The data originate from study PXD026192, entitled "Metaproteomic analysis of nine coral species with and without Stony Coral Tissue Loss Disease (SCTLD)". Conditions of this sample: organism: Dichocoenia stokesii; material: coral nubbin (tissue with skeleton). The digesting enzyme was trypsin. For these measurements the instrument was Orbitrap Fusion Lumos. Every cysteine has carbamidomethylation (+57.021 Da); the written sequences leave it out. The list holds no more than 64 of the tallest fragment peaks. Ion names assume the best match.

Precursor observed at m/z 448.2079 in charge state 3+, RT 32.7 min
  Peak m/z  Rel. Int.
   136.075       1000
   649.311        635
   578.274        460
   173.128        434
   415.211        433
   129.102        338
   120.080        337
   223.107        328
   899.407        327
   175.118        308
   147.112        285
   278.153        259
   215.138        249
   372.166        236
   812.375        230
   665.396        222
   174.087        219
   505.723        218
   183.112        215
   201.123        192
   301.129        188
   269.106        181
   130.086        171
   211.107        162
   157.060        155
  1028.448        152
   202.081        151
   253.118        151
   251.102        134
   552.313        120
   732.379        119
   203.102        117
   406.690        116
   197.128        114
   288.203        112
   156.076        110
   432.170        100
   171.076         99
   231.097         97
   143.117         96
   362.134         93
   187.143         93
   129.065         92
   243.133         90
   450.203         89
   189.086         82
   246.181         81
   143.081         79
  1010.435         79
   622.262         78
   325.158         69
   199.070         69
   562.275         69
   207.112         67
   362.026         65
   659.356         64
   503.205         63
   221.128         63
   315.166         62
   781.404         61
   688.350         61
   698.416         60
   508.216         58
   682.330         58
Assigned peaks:
147.112 y1 +K
278.153 y2 +M
415.211 y3 +H
578.274 y4 +Y
649.311 y5 +A
325.158 y5^2+
812.375 y6 +Y
406.690 y6^2+
899.407 y7 +S
450.203 y7^2+
1028.448 y8 +E
202.081 b2 +NS
315.166 b3 +L
129.102 y1-18
130.086 y1-17
1010.435 y8-18
505.723 y8-18^2+
174.087 a2
173.128 int. SL-28
183.112 int. SL-18
201.123 int. SL
215.138 int. LE-28
223.107 int. SY-28
243.133 int. LE
251.102 int. SY
269.106 int. HM
301.129 int. YH
372.166 int. AYH
432.170 int. YHM
503.205 int. AYHM
136.075 imm. Y
Best match: NSLESYAYHMK, 99%
Modifications: none
Elemental formula: C59H87N15O19S
Mass error: -0.3 ppm
Share of listed intensity explained: 68%
Backbone bonds with an ion: 9 of 10
Measured neutral mass: 1341.602 Da
Stretches of unproven order: N1-S2